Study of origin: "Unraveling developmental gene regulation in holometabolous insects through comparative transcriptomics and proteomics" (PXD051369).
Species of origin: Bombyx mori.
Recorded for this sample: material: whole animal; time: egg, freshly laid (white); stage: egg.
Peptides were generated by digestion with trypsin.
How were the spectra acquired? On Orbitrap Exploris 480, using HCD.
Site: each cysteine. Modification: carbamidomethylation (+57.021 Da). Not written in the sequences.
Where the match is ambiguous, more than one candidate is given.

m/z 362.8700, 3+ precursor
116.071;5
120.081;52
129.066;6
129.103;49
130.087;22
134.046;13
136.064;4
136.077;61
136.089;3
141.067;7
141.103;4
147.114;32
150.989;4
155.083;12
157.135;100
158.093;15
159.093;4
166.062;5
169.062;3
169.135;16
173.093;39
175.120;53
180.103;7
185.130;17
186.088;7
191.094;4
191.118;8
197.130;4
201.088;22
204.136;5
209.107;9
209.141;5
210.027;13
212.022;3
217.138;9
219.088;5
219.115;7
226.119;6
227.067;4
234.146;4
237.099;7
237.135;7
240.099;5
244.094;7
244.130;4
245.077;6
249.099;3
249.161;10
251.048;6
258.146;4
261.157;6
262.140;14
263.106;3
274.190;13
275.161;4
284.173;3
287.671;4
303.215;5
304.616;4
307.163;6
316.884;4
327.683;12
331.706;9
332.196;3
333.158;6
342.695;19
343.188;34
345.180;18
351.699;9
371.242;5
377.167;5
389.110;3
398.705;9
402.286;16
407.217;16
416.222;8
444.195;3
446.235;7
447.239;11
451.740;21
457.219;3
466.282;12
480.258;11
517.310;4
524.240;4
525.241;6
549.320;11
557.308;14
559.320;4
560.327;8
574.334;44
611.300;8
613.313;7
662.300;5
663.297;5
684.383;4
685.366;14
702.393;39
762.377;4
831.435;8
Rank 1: AIAEQGDKVR
Assignment confidence: firm, 99%
Modifications: none; Chemical formula: C45H79N15O16; Monoisotopic mass: 1085.5829 Da; Precursor error: +4.8 ppm; Backbone bonds with an ion: 8 of 9; Measured neutral mass: 1085.588 Da; Order taken from the database: A1-I2
Peak labels:
157.135: a2
175.120: y1
574.334: y5
702.393: y6
343.188: y6-NH3++
451.740: y8++
342.695: y6-H2O++
185.130: b2
407.217: y7-H2O++
402.286: y3
158.093: y1-NH3
557.308: y5-NH3
685.366: y6-NH3
274.190: y2
351.699: y6++
416.222: y7++
831.435: y7
517.310: y4
684.383: y6-H2O
287.671: y5++